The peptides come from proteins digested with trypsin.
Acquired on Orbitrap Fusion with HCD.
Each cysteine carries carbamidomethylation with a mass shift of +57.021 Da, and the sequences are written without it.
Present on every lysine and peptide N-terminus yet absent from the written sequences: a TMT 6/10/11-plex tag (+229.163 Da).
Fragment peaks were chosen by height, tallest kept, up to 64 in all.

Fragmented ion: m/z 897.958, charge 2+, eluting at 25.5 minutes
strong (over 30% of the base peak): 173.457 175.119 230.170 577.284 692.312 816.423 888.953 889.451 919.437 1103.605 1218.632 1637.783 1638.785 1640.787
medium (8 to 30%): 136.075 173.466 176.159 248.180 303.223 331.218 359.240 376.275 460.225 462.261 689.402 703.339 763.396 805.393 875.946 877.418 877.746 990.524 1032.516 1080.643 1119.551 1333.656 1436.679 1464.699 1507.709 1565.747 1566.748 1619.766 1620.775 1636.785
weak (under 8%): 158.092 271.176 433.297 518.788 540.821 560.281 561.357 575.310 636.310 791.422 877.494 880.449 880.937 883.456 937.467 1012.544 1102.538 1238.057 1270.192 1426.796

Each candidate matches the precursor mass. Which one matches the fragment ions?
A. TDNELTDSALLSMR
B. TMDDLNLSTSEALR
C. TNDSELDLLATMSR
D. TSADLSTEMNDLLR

Choice B, TMDDLNLSTSEALR.

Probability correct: 99%
Annotated peaks: 230.170 tag ion; 692.312 b4; 1103.605 y10; 889.451 p-NH3^2+; 1218.632 y11; 175.119 y1; 577.284 b3; 888.953 p-H2O^2+; 919.437 b6; 1464.699 y13; 331.218 b1; 359.240 y3; 805.393 b5; 1032.516 b7; 990.524 y9; 1333.656 y12; 1436.679 b11; 763.396 y7; 1507.709 b12; 303.223 a1; 1119.551 b8; 462.261 b2; 158.092 y1-NH3; 1102.538 b8-NH3; 271.176 y2-NH3; 575.310 y5